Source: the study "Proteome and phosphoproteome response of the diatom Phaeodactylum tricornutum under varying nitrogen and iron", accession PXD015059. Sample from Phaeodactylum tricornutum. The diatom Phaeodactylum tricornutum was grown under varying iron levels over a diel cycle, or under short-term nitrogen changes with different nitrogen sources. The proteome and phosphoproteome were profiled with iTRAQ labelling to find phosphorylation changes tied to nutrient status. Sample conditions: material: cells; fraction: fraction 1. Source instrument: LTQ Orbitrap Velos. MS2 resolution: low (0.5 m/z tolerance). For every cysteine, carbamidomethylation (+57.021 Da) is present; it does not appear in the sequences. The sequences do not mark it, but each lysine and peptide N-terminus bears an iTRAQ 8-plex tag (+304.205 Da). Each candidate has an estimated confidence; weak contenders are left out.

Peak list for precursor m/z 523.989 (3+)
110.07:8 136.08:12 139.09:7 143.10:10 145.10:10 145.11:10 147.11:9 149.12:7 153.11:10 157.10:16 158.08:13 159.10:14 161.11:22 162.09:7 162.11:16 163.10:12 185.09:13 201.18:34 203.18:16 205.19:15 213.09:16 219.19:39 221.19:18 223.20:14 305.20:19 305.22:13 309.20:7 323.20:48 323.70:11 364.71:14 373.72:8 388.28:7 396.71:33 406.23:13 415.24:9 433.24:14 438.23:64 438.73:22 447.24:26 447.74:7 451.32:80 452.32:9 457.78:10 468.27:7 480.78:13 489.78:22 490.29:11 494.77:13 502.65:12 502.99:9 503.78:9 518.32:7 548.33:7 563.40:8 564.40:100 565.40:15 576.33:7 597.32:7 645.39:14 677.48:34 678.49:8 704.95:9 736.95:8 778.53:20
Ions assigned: 451.32 -> y1 +K, 564.40 -> y2 +P(+15.99), 677.48 -> y3 +L, 778.53 -> y4 +T, 489.78 -> y6^2 +LS, 396.71 -> b5^2, 447.24 -> b6^2 +T, 438.23 -> b6-18^2, 433.24 -> y5^2 or y1-18, 518.32 -> prec-18^3, 452.32 -> y1 isotope, 565.40 -> y2 isotope, 678.49 -> y3 isotope
Rank 1: VTSLSTLP(+15.99)K (prob. 95%)
Modifications: oxidation on P8
Chemical formula: C56[13C]14H124N16[15N]2O21
Calculated monoisotopic mass: 1568.9599 Da
Intensity explained: 39%